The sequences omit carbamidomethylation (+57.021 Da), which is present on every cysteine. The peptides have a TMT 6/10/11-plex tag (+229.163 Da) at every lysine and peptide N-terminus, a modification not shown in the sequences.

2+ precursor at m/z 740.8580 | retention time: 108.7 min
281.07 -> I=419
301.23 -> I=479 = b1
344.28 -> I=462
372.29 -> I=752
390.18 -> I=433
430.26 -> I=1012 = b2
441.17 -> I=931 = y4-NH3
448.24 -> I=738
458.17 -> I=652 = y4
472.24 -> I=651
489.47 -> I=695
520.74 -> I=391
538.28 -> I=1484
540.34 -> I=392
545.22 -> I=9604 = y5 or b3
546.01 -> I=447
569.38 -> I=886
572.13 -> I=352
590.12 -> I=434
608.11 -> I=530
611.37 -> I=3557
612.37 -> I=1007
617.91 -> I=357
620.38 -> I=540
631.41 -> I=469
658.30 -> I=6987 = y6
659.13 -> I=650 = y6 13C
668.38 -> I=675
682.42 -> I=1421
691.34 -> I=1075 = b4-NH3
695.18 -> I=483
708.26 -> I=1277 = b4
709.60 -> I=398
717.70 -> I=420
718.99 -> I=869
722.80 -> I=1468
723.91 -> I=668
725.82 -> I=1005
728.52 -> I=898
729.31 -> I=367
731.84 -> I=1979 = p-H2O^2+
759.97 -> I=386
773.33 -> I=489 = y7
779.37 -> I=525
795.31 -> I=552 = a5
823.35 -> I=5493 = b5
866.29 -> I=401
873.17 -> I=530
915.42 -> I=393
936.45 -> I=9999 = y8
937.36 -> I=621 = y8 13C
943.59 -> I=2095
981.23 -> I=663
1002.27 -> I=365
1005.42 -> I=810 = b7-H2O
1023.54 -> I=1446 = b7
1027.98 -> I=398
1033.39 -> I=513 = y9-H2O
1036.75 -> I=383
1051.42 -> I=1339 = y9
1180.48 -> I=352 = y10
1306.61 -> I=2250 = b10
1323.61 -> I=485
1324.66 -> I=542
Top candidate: AEN(deam)YDISPADR (tentative)

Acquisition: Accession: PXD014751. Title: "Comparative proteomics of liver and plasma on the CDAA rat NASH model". The sample material stems from Rattus norvegicus. Experimental condition: strain: Han Wistar (RjHan:WI); time: 12 weeks on diet; diet: CDAA and CSAA animals mixed in one TMT plex. Proteins were subjected to digestion with trypsin. Mass spectrometer: Orbitrap Fusion Lumos. Fragmentation method: CID. Expect fragment mass errors of up to 0.5 m/z.